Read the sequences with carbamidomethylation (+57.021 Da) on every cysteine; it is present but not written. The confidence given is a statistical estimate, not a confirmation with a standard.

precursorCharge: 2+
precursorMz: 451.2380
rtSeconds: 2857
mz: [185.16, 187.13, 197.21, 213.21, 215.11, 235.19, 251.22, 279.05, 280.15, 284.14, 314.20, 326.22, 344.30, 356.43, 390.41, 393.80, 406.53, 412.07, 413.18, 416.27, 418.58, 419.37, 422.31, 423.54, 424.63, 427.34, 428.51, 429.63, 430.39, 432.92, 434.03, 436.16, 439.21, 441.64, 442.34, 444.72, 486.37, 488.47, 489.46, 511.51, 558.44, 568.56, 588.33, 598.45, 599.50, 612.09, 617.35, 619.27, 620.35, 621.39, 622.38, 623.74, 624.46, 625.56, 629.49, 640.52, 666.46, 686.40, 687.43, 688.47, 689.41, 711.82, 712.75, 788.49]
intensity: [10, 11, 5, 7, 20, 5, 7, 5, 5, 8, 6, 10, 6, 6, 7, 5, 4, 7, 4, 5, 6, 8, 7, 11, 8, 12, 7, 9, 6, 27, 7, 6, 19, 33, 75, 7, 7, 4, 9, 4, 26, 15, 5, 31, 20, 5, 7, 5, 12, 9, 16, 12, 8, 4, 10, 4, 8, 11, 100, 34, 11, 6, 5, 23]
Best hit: ITEMIER[Label:13C(6)15N(4)]
Certainty: 0.99
Other possibilities: none found
Mods: a heavy SILAC label on R7
Elemental formula: C31[13C]6H66N6[15N]4O13S
Error: +0.0 ppm
Intensity explained: 43%
Bonds covered: 6 of 6
Protein match: Bacilliredoxin SAV1514 (SAV1514, Q99TX9)
Position in protein: 113-119
Taxon: Staphylococcus aureus
Measured neutral mass: 900.461 Da
Assigned peaks: 687.43 y5; 442.34 precursor-H2O²⁺; 688.47 y5 isotope; 558.44 y4; 788.49 y6; 215.11 b2; 427.34 y3; 187.13 a2; 185.16 y1; 326.22 b3-H2O; 344.30 b3; 314.20 y2; 588.33 b5; 197.21 b2-H2O

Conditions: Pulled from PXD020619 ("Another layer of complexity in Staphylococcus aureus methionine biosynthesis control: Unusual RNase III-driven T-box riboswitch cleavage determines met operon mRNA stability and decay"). The sample originates from Staphylococcus aureus subsp. aureus str. Newman. The proteins were cleaved with trypsin. The data were collected using CID fragmentation. The fragment scans are low resolution (about ±0.5 m/z).